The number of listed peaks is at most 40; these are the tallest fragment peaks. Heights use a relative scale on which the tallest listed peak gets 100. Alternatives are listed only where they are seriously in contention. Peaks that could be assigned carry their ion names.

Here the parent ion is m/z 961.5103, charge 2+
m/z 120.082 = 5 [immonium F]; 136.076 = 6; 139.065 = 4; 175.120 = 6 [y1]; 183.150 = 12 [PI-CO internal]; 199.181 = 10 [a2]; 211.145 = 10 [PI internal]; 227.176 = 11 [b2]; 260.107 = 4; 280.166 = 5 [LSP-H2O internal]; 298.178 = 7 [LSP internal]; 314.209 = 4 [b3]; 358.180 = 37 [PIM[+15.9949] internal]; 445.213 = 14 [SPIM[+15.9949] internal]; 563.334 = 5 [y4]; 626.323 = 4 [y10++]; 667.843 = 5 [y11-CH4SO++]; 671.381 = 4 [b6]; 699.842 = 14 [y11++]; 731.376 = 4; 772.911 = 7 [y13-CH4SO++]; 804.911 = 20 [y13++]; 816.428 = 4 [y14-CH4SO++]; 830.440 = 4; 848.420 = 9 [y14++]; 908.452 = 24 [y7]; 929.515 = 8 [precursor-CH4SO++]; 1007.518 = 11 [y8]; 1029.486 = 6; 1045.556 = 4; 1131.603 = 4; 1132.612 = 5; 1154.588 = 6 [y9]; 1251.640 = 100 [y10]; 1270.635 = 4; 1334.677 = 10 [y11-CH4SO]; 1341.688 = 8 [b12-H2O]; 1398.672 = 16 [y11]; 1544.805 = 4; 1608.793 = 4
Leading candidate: LLSPIM[+15.9949]PFVSEELFQR, almost certain, 99%
Modifications: oxidation on M6
Formula: C89H140N20O25S
Precursor mass error: +2.1 ppm
Matched intensity: 88%
Backbone bonds with an ion: 9 of 15
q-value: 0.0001
Source protein: Valine--tRNA ligase (vars1, F1Q740)
Neutral mass: 1921.006 Da
Order taken from the database: P4-I5, S10-E12, L13-Q15

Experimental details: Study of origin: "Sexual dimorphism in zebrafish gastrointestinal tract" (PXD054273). The biological source of the sample is Danio rerio. GI tract homogenized in 1% SDS with sonication; proteins run ~2 cm into 12% SDS-PAGE, in-gel reduction, alkylation and trypsin digestion; peptides extracted with formic acid/acetonitrile; label-free LC-MS/MS on Q Exactive HF. Sample details: material: gastrointestinal tract. Digested with trypsin. MS2 spectra: HCD, acquired on Q Exactive HF.